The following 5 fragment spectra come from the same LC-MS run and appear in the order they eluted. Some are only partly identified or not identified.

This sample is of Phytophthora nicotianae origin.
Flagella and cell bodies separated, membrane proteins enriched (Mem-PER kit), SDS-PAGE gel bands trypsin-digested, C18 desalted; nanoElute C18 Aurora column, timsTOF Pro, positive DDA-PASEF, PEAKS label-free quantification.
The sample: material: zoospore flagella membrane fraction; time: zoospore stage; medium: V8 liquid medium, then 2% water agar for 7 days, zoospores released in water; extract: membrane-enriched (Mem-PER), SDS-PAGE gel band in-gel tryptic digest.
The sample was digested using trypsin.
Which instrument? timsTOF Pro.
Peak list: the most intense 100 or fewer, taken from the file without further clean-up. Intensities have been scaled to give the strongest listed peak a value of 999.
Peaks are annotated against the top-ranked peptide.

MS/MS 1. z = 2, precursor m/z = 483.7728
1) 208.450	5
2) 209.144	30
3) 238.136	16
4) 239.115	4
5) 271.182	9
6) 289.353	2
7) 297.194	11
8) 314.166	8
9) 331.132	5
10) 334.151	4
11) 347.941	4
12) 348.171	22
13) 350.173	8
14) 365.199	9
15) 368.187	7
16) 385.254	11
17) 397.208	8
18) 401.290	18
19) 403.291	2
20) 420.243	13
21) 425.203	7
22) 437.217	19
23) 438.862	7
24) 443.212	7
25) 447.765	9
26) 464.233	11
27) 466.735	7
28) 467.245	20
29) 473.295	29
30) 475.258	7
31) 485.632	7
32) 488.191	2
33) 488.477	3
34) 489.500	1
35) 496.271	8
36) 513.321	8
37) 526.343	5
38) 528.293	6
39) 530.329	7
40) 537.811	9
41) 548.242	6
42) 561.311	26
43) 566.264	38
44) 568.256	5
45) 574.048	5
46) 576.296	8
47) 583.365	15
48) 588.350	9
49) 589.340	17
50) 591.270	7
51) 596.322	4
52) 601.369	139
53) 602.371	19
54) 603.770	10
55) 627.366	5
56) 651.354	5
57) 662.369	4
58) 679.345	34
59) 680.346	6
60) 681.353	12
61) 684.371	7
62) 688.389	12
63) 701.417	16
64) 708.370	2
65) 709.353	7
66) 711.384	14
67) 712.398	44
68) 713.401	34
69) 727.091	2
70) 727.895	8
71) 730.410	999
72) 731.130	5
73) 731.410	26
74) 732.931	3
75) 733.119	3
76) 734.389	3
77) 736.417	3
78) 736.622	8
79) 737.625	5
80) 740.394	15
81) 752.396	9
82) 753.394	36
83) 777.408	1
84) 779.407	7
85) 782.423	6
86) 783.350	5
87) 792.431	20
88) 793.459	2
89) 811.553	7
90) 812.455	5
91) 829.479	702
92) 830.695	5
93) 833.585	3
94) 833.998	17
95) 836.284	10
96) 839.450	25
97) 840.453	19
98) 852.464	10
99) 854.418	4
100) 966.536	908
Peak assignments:
  401.290 y3
  530.329 y4
  601.369 y5
  730.410 y6
  829.479 y7
  437.217 b4
  566.264 b5
  679.345 b6
  792.431 b7
  271.182 y2-NH3
  583.365 y5-H2O
  712.398 y6-H2O
  812.455 y7-NH3
  348.171 b3-H2O
  548.242 b5-H2O
  209.144 a2
  651.354 a6
  475.258 p-NH3(2+)
  966.536 p
  602.371 y5 M+1
  680.346 b6 M+1
  713.401 y6-H2O M+1
  731.410 y6 M+1
Call: HVEAEILR
Assignment confidence: 99%

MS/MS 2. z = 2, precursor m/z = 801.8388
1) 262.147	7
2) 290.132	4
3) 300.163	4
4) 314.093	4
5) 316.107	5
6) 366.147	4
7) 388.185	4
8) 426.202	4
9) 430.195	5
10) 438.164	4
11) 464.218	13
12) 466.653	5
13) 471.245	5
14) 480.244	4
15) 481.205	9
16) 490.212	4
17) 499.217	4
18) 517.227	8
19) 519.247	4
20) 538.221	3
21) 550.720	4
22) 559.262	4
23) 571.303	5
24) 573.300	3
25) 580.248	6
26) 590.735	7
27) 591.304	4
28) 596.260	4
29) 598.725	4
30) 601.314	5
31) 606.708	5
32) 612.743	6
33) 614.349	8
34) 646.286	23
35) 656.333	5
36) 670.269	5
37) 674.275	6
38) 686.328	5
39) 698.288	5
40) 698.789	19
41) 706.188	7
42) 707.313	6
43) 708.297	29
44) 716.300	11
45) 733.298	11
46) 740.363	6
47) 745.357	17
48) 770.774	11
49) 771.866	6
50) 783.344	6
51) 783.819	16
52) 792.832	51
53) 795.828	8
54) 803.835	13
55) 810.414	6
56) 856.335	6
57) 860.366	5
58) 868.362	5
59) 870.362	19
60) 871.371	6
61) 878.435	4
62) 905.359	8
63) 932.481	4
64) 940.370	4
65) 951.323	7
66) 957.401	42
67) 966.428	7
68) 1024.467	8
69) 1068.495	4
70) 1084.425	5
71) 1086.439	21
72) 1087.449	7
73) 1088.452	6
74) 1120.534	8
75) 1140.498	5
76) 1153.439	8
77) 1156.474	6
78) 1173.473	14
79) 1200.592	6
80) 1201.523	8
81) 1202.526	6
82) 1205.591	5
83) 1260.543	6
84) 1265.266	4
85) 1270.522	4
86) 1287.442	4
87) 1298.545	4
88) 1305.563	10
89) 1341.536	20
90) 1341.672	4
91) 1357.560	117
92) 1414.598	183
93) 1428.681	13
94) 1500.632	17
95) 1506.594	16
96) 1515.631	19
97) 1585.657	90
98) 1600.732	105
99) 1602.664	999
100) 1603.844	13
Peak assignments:
  464.218 y4
  707.313 y6
  870.362 y7
  957.401 y8
  1086.439 y9
  1173.473 y10
  1357.560 y12
  1414.598 y13
  1515.631 y14
  430.195 b5
  517.227 b6
  733.298 b8
  1341.536 b13
  940.370 y8-NH3
  670.269 y12-H2O(2+)
  698.789 y13-H2O(2+)
  499.217 b6-H2O
  792.832 p-H2O(2+)
  1602.664 p
  871.371 y7 M+1
  1087.449 y9 M+1
  1088.452 y9 M+2
Call: STGPSSESYQDMADK
Assignment confidence: 99%

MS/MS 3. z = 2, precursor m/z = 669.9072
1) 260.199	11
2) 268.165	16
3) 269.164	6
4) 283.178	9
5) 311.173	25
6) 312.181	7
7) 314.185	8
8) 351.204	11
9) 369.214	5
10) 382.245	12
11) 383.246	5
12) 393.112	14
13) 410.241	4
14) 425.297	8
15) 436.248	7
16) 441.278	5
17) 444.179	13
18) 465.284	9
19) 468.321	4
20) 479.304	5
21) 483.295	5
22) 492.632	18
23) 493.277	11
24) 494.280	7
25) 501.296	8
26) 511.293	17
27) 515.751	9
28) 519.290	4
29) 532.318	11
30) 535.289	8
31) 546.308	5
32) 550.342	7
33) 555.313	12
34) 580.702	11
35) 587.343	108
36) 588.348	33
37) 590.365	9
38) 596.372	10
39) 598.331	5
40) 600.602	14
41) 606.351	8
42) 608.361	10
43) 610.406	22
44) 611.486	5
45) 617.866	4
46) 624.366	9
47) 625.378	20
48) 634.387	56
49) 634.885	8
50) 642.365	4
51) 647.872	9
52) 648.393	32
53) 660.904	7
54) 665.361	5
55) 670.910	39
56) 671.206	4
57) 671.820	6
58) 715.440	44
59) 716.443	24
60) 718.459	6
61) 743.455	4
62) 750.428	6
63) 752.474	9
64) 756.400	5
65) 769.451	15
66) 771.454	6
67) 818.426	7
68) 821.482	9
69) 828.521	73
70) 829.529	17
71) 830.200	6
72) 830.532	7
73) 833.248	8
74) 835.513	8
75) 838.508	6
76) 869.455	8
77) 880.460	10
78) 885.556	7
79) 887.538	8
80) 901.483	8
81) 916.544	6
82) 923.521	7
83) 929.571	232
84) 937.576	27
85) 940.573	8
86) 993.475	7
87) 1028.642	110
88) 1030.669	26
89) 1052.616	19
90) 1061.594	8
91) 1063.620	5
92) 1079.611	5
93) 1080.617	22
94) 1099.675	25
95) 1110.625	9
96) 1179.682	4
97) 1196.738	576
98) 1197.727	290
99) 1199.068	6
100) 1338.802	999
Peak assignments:
  587.343 y5
  715.440 y6
  828.521 y7
  929.571 y8
  465.284 y8(2+)
  1028.642 y9
  1099.675 y10
  550.342 y10(2+)
  1196.738 y11
  634.387 y12(2+)
  311.173 b4
  410.241 b5
  511.293 b6
  752.474 b8
  625.378 y12-H2O(2+)
  493.277 b6-H2O
  283.178 a4
  382.245 a5
  483.295 a6
  660.904 p-H2O(2+)
  1338.802 p
  268.165 int(PAV)
  369.214 int(PAVT)
  383.246 a5 M+1
  494.280 b6-H2O M+1
  588.348 y5 M+1
  634.885 y12(2+) M+1
  716.443 y6 M+1
  829.529 y7 M+1
  830.532 y7 M+2
Call: AAPAVTLKPTE[Methyl]VK
Assignment confidence: 40%
Alternatives: AAPAVTLKPTEVK[Methyl], 35%

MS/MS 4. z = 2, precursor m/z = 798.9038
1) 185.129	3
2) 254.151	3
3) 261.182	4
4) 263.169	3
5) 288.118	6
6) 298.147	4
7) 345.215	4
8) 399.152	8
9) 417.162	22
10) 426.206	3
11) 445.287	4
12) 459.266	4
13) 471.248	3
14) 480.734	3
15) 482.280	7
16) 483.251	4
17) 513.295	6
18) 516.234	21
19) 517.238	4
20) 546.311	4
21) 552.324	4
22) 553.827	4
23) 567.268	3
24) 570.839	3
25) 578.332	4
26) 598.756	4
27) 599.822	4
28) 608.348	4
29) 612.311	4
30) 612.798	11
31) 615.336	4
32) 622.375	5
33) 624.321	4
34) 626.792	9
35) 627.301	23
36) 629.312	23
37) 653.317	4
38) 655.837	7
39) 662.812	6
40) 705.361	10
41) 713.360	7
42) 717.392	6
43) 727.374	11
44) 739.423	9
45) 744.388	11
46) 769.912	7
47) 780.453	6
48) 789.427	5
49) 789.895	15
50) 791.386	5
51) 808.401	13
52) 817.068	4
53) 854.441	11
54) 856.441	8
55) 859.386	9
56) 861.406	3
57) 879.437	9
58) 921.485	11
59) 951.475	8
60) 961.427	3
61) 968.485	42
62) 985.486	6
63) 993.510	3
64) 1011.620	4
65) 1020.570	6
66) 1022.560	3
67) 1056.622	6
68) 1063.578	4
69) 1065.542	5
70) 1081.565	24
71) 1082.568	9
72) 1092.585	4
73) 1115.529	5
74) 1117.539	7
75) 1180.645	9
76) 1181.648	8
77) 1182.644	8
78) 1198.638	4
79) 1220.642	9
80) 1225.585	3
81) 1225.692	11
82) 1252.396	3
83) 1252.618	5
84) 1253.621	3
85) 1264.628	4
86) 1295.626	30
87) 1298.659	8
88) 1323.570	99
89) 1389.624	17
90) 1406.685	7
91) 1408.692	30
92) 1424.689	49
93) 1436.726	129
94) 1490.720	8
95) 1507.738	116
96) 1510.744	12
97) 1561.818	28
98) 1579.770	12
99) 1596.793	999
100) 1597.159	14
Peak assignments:
  345.215 y4
  482.280 y5
  739.423 y7
  854.441 y8
  968.485 y9
  1081.565 y10
  1180.645 y11
  1424.689 y13
  288.118 b3
  417.162 b4
  516.234 b5
  629.312 b6
  1115.529 b10
  626.792 b11(2+)
  1436.726 b13
  1507.738 b14
  1406.685 y13-H2O
  399.152 b4-H2O
  653.317 b12-H2O(2+)
  1490.720 b14-NH3
  789.895 p-H2O(2+)
  1596.793 p
  517.238 b5 M+1
  1082.568 y10 M+1
  1181.648 y11 M+1
  1182.644 y11 M+2
Call: TADEVINDKEHALAA
Assignment confidence: 99%

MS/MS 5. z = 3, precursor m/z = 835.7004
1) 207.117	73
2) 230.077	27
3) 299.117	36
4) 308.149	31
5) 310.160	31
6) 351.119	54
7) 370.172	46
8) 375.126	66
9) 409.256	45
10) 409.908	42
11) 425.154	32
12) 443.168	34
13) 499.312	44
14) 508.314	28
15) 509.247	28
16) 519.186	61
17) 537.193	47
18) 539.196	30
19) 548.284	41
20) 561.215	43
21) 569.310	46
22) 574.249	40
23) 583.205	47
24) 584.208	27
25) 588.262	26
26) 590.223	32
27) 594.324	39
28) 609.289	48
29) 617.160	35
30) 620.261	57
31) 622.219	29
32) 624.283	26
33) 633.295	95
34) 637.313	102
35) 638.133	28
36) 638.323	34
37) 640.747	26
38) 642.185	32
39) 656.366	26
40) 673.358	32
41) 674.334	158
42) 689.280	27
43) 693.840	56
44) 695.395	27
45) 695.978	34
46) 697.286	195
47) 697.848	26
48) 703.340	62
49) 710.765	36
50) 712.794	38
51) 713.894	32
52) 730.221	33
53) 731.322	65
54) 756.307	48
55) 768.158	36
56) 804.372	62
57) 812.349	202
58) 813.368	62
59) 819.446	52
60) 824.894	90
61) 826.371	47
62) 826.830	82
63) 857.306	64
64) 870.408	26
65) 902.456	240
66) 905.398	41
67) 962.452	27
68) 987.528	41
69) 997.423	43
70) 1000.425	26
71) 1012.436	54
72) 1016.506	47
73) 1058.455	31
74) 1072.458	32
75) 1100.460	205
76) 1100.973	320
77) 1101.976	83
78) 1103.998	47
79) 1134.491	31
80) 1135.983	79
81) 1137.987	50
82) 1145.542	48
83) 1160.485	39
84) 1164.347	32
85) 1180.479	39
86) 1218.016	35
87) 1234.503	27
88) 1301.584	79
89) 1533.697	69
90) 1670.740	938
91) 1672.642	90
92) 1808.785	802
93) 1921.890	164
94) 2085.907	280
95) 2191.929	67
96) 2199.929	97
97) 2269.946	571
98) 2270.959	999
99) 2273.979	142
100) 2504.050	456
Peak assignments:
  508.314 y4
  902.456 y7
  1016.506 y8
  1145.542 y9
  637.313 y11(2+)
  693.840 y12(2+)
  1533.697 y13
  824.894 y14(2+)
  1808.785 y15
  1921.890 y16
  2199.929 y18
  1100.460 y18(2+)
  2270.959 y19
  1135.983 y19(2+)
  697.286 b6
  857.306 b7
  207.117 a2
Call: AYADM[Dioxidation]IC[Carbamidomethyl]DM[Oxidation]LGAENPC[Carbamidomethyl]HVYVK
Assignment confidence: 85%